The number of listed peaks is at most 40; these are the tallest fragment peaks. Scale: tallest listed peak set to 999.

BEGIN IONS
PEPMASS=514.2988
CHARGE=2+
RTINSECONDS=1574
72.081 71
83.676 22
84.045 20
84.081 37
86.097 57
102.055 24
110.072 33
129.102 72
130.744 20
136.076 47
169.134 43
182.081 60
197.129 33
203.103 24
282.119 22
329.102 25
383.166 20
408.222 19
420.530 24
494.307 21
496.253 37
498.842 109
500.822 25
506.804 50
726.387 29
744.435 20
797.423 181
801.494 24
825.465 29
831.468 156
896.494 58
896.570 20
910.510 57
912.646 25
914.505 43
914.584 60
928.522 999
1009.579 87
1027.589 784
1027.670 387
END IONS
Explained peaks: y6 744.435, y7 +S 831.468, y8 +P 928.522, b2 +VP 197.129, b7 825.465, b8 +A 896.494, y8-H2O 910.510, a2 169.134, parent 1027.589, PSKRQE internal 726.387, imm V 72.081, imm E-H2O 84.045, imm K-NH3 84.081, imm L/I 86.097, imm E 102.055
Top hit: VPSKRQEAL, probability 99%
PTMs: none
Precursor error: +0.8 ppm
Matched intensity: 62%
From protein: Kinectin (KTN1, Q86UP2)
Position in protein: 186-194

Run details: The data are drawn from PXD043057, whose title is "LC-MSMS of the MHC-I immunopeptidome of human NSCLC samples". The sample was obtained from Homo sapiens. Conditions of this sample: material: lung tumor tissue; clinical group: non-small cell lung carcinoma; extract: MHC class I immunoprecipitation (W6/32), eluted peptides. Sample preparation did not include digestion with a protease. The instrument in this experiment was orbitrap.